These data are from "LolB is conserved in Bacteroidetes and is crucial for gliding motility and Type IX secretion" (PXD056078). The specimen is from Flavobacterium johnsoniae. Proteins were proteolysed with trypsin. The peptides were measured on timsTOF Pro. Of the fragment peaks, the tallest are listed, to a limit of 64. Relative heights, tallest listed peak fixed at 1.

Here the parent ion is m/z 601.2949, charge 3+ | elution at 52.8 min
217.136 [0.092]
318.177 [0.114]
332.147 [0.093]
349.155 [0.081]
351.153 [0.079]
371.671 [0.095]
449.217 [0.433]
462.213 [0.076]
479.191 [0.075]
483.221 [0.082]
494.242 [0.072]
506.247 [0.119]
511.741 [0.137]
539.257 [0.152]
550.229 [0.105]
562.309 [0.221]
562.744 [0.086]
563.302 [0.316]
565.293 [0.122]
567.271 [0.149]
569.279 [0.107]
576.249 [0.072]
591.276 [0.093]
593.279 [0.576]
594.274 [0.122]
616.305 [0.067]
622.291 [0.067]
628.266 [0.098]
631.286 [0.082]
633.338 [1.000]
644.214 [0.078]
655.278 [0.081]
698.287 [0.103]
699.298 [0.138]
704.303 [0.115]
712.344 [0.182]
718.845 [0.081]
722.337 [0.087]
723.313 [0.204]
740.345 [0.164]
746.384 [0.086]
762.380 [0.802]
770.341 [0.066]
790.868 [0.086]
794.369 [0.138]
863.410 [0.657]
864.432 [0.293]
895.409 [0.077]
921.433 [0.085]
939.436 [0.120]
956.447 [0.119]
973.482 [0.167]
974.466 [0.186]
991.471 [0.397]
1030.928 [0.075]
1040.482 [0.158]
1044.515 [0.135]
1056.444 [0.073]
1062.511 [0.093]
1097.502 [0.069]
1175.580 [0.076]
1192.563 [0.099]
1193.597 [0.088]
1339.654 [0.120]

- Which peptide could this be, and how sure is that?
  LMSNFFAQTEALMNGK [0.99]

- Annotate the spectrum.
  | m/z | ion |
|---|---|
| 318.177 | y3 |
| 449.217 | y4 |
| 562.309 | y5 |
| 633.338 | y6 |
| 762.380 | y7 |
| 991.471 | y9 |
| 1062.511 | y10 |
| 593.279 | b5 |
| 740.345 | b6 |
| 939.436 | b8 |
| 1040.482 | b9 |
| 616.305 | y6-NH3 |
| 973.482 | y9-H2O |
| 974.466 | y9-NH3 |
| 1044.515 | y10-H2O |
| 1192.563 | y11-NH3 |
| 1339.654 | y12-NH3 |
| 576.249 | b5-NH3 |
| 722.337 | b6-H2O |
| 723.313 | b6-NH3 |
| 794.369 | b7-NH3 |
| 921.433 | b8-H2O |
| 217.136 | a2 |
| 712.344 | a6 |
| 494.242 | internal FFAQ |